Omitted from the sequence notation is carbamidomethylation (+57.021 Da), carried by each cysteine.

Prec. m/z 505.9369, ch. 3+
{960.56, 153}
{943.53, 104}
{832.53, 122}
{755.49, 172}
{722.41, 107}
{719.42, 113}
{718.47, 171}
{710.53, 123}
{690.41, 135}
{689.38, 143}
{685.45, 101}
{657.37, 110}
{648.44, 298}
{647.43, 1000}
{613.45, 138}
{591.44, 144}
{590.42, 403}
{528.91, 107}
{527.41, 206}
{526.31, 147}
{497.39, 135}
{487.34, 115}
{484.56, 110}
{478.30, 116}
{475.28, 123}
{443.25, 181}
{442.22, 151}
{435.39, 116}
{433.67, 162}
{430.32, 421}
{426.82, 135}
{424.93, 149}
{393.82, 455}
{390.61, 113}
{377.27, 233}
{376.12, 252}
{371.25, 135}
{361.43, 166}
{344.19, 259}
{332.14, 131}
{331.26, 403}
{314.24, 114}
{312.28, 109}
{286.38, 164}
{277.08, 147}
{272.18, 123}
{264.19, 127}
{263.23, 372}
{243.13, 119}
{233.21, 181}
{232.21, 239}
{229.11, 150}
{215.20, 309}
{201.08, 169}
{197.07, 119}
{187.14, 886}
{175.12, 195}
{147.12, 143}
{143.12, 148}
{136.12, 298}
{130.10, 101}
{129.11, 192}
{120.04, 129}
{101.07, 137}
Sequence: TIEVLGANAGCVVGR
Confidence: confident
PTMs: only the fixed ones
Precursor mass error: +0.9 ppm
Cleavages seen: 13 of 14
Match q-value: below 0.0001
Source protein: Peptidase M16, alpha subunit, putative (TGME49_202680, S8GED8)
Peaks accounted for:
* 175.12 = y1
* 187.14 = a2
* 215.20 = b2
* 232.21 = y2
* 314.24 = y3-17
* 331.26 = y3
* 344.19 = b3
* 430.32 = y4
* 435.39 = b9(2+)
* 443.25 = b4
* 590.42 = y5
* 591.44 = y5 M+1
* 613.45 = b6
* 647.43 = y6
* 648.44 = y6 M+1
* 718.47 = y7
* 832.53 = y8
* 943.53 = y10-17
* 960.56 = y10

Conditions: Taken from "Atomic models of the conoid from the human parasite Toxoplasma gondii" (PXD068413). Sample organism: Toxoplasma gondii. The protease used was trypsin. Mass spectrometer used: Orbitrap Eclipse. Fragment tolerance: 0.5 m/z.